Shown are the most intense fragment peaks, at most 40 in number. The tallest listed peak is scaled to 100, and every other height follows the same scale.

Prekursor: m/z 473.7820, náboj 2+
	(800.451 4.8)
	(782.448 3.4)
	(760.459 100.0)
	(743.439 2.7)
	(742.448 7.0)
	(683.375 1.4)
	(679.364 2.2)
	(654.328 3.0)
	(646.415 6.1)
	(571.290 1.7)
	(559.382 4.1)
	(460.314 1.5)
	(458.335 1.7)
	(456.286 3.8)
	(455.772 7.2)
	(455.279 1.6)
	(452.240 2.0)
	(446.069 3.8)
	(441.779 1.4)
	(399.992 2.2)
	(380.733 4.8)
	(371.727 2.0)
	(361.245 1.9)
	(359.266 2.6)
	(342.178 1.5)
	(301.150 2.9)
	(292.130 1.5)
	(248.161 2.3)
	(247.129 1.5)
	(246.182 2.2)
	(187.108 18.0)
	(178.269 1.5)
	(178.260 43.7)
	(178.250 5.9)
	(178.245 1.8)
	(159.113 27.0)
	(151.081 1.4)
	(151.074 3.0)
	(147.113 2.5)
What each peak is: 147.11 is y1, 159.11 is a2, 187.11 is b2, 246.18 is y2, 301.15 is b3, 359.27 is y3, 371.73 is y7-H2O^2, 380.73 is y7^2, 458.34 is y4, 559.38 is y5, 646.42 is y6, 683.38 is b7-H2O, 742.45 is y7-H2O, 743.44 is y7-NH3, 760.46 is y7, 782.45 is b8-H2O, 800.45 is b8
Top candidate: SVNSTVLVK, secure
Calculated monoisotopic mass: 945.5495 Da
Explained intensity: 67%
Cleavages seen: 7 of 8
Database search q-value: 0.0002
Protein match: Junctional adhesion molecule-like (JAML, Q86YT9)
Location: 305-313
Taxon: Homo sapiens

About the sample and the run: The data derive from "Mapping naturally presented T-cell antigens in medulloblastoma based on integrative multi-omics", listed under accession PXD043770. Sample organism: Homo sapiens. The sample: material: brain tumor tissue; clinical group: medulloblastoma; extract: HLA class I immunoprecipitation (W6/32). Prep note: protease digestion skipped. Data were collected with CID fragmentation on Orbitrap Fusion Lumos.